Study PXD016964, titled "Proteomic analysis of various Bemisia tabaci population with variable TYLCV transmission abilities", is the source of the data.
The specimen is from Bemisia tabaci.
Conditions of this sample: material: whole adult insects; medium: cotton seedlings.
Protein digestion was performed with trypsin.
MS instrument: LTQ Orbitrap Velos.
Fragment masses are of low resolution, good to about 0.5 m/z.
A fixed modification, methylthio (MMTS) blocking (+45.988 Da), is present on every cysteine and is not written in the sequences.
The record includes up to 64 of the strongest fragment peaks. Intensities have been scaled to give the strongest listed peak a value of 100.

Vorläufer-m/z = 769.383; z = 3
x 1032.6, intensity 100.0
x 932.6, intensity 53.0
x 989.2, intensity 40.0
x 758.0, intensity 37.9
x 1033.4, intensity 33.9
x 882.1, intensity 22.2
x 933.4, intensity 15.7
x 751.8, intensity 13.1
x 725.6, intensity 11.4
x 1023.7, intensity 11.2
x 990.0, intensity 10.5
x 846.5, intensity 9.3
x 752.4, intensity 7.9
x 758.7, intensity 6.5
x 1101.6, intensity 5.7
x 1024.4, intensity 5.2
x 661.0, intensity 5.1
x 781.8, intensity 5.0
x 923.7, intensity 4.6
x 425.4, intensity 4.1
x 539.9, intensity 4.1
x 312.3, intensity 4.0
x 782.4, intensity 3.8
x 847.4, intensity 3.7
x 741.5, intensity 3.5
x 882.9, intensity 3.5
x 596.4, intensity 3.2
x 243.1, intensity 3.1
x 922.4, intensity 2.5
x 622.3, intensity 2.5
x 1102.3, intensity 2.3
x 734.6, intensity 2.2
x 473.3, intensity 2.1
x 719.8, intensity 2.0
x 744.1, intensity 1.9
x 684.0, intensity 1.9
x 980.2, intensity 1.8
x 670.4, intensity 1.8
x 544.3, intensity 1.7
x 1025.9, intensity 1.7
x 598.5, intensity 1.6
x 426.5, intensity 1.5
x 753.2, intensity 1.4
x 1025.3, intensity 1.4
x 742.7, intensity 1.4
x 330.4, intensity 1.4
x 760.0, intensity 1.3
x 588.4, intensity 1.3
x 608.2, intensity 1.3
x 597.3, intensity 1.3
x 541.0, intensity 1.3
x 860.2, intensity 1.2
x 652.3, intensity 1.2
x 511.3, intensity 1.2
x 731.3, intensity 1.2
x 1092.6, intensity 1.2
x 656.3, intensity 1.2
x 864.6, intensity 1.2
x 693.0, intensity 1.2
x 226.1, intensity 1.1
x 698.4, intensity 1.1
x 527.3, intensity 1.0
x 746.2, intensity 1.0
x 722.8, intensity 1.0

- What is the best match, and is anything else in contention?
    NQSLTAELEEIRGNYDNALR (high, 99%)

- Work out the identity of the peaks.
  b2 (243.1), y4 (473.3), y9^2 (539.9), y10^2 (596.4), y11^2 (661.0), y12^2 (725.6), y13^2 (781.8), y14^2 (846.5), y15^2 (882.1), y8 (922.4), y16^2 (932.6), y17^2 (989.2), y18-H2O^2 (1023.7), y18^2 (1032.6)

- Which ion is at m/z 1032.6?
  The peak at m/z 1032.6 is the ion y18^2, which here means the last 18 residues (SLTAELEEIRGNYDNALR), charge 2+.

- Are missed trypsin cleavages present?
  1, C-terminal to R12.